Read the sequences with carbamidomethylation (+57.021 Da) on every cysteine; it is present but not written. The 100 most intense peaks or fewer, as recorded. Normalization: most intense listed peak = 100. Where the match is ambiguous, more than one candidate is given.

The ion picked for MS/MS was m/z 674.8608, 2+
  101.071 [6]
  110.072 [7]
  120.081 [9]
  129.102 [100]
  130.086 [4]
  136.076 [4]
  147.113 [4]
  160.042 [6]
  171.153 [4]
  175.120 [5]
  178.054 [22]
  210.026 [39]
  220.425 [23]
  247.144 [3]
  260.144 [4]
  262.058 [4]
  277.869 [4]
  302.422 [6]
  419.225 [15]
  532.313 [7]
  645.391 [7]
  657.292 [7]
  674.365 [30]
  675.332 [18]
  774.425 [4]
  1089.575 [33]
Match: MKDSLELIGSQK
Conf.: 0.99
Chemical formula: C57H101N15O20S; Theoretical neutral mass: 1347.7068 Da; Precursor error: +0.2 ppm; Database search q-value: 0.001; Neutral mass: 1347.707 Da; Order not shown by the fragments: M1-K2, D3-L5, G9-Q11
Assigned peaks:
mz,ion
147.113,y1
419.225,y4
532.313,y5
645.391,y6
774.425,y7
1089.575,y10
260.144,b2
129.102,y1-18
130.086,y1-17
101.071,immonium Q

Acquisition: enzyme=trypsin. Data acquired on Orbitrap Fusion. Charge deconvolution was applied to those fragments whose charge was readable.